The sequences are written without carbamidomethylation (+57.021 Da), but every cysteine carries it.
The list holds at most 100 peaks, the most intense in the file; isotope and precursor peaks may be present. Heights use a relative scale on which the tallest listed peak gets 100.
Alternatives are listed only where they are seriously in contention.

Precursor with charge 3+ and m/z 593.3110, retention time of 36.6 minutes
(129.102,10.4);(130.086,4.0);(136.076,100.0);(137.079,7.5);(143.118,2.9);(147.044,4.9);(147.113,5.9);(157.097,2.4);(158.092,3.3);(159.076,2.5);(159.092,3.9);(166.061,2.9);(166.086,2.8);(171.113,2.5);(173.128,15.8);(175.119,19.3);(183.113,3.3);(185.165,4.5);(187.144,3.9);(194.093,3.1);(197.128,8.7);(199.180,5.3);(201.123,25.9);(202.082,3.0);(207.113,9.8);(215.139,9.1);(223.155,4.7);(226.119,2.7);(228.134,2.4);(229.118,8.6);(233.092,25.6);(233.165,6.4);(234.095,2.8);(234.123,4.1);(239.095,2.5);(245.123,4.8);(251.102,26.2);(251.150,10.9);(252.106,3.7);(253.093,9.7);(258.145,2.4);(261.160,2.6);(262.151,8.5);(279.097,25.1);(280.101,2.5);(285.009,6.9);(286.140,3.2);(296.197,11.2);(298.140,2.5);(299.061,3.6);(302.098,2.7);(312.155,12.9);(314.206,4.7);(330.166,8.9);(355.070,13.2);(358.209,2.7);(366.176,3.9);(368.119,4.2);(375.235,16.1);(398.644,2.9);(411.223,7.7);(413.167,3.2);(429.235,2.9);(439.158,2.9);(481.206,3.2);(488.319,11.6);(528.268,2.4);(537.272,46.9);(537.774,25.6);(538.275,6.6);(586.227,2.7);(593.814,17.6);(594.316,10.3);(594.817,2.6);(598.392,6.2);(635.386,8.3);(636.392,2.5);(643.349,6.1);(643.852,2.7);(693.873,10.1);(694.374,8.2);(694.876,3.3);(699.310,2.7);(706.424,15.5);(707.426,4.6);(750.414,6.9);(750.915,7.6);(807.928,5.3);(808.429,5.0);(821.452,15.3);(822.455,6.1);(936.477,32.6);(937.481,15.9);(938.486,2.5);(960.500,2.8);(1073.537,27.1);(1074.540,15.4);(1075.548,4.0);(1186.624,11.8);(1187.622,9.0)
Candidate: YDITVLHDDAFIISR (prob. 0.99)
PTMs: none
Elemental formula: C81H124N20O25
Share of listed intensity explained: 78%
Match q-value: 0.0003
Neutral mass: 1776.911 Da
Residues the ladder does not order: none
Peak labels: 175.119 -> y1, 262.151 -> y2, 375.235 -> y3, 488.319 -> y4, 635.386 -> y5, 706.424 -> y6, 821.452 -> y7, 936.477 -> y8, 1073.537 -> y9, 537.272 -> y9^2, 1186.624 -> y10, 643.349 -> y11^2, 693.873 -> y12^2, 750.414 -> y13^2, 807.928 -> y14^2, 279.097 -> b2, 158.092 -> y1-17, 245.123 -> y2-17, 358.209 -> y3-17, 528.268 -> y9-18^2, 251.102 -> a2, 173.128 -> TV-28 internal, 183.113 -> TV-18 internal, 187.144 -> IT-28 internal, 197.128 -> IT-18 internal, 201.123 -> TV internal, 215.139 -> IT internal, 223.155 -> LH-28 internal, 229.118 -> DI internal, 233.165 -> FI-28 internal, 251.150 -> LH internal, 253.093 -> HD internal, 261.160 -> FI internal, 296.197 -> ITV-18 internal, 302.098 -> DDA internal, 312.155 -> DIT-18 internal, 314.206 -> ITV internal, 330.166 -> DIT internal, 366.176 -> LHD internal, 368.119 -> HDD internal, 429.235 -> DITV internal, 439.158 -> HDDA internal, 481.206 -> LHDD internal, 136.076 -> Y immonium, 137.079 -> Y immonium+i, 252.106 -> a2+i, 280.101 -> b2+i, 537.774 -> y9^2+i, 538.275 -> y9^2+2i, 636.392 -> y5+i, 643.852 -> y11^2+i, 694.374 -> y12^2+i, 694.876 -> y12^2+2i, 707.426 -> y6+i, 750.915 -> y13^2+i, 808.429 -> y14^2+i, 822.455 -> y7+i, 937.481 -> y8+i, 938.486 -> y8+2i, 1074.540 -> y9+i, 1075.548 -> y9+2i, 1187.622 -> y10+i

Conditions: Protein digestion was performed with trypsin. Acquisition: HCD on Q Exactive.